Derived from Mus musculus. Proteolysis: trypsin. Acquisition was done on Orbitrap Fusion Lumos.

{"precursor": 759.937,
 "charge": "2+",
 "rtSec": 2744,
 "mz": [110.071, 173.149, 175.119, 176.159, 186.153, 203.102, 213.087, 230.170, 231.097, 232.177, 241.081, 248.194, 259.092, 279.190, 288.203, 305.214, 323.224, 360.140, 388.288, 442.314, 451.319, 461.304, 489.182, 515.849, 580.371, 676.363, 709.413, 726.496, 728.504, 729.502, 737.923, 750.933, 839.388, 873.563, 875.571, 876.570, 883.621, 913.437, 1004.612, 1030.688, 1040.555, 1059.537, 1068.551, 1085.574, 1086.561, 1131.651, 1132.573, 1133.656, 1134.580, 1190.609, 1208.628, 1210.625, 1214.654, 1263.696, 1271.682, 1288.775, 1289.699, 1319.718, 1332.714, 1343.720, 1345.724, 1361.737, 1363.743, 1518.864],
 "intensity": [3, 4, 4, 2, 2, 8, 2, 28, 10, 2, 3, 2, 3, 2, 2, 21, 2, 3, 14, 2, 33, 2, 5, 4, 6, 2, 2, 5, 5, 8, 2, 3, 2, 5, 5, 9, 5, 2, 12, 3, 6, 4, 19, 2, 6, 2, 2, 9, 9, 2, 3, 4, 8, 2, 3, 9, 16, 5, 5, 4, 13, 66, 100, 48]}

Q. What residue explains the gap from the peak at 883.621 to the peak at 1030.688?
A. The distance between the peaks is 147.067, which fits the residue mass of phenylalanine (F), 147.068.

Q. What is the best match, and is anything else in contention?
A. TEEEFK[+304.2071]K[+304.2071], firm, 99%

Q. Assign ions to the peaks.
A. 451.319 y1+; 883.621 y2+; 1030.688 y3+; 580.371 y4++; 1288.775 y5+; 709.413 y6++; 231.097 b2+; 360.140 b3+; 489.182 b4+; 1068.551 b6+; 213.087 b2-H2O+; 203.102 a2+; 1040.555 a6+; 750.933 parent-H2O++; 1518.864 parent+; 305.214 intact tag

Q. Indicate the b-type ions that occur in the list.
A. b2, b3, b4 and b6.

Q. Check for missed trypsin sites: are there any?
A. The chain stayed uncut after K6, which makes 1.